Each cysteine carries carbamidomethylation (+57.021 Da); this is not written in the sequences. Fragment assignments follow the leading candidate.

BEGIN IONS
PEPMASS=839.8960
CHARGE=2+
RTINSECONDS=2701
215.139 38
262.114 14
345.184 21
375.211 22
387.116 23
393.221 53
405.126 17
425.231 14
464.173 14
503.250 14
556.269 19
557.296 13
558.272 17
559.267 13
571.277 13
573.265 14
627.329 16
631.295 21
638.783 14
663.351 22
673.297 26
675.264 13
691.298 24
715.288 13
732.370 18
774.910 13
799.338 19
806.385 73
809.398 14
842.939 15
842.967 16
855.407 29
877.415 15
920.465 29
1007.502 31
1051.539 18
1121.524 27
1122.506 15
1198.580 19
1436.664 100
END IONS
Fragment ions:
393.221 → y3 +AFR
806.385 → y6 +SYY
1121.524 → y9 +DSL
1436.664 → y12 +LSD
558.272 → b5
673.297 → b6 +D
375.211 → y3-H2O
425.231 → b4-H2O
855.407 → b8-H2O
215.139 → a2
405.126 → int SDDS
Sequence: LELSDDSLSYYAFR, probability 0.90
Modified residues: none
Chemical formula: C76H111N17O26
Monoisotopic mass: 1677.7886 Da
Protein: Uncharacterized protein (CCNA_03014, A0A0H3CB71)
Location: 223-236
Residues the ladder does not order: L1-E2, L3-D5, S7-L8, S9-Y11, A12-R14

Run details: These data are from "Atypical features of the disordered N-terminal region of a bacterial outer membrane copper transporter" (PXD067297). The sample under study is from Caulobacter vibrioides NA1000. Sample conditions: strain: NA1000; medium: PYE. The peptides result from digestion with trypsin. Measurements were performed with timsTOF Pro as the instrument.